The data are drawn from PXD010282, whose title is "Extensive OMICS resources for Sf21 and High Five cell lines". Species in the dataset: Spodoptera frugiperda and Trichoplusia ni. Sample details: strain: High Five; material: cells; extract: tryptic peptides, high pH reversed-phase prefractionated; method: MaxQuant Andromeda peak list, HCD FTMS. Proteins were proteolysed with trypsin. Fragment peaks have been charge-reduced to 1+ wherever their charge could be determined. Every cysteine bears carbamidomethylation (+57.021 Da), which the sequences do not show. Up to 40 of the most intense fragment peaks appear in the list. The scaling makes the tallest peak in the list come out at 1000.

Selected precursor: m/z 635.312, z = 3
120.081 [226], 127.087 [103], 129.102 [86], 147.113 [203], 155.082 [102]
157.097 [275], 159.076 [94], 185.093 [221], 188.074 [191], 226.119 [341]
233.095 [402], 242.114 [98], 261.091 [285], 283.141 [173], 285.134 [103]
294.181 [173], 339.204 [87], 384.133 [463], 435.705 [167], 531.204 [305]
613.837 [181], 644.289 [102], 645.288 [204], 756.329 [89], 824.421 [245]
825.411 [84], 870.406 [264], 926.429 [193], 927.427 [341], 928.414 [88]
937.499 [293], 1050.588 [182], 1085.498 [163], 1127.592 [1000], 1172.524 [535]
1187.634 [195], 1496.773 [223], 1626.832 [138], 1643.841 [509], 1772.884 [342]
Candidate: MEEQAQHLIDATTAAFK
Certainty: very strong
Alternatives: none in contention
PTMs: none | Calculated mass: 1902.9146 Da | Intensity explained: 38% | Backbone bonds with an ion: 8 of 16 | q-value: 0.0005 | Organism: Spodoptera frugiperda | Observed mass: 1902.914 Da | Termini: one end was not made by the enzyme
Annotated peaks: 120.08 is imm(F) | 129.10 is y1-H2O | 147.11 is y1 | 233.10 is a2 | 261.09 is b2 | 294.18 is y2 | 824.42 is y8 | 870.41 is b16-H2O^2 | 937.50 is y9 | 1050.59 is y10 | 1187.63 is y11 | 1496.77 is y14-H2O | 1643.84 is y15 | 1772.88 is y16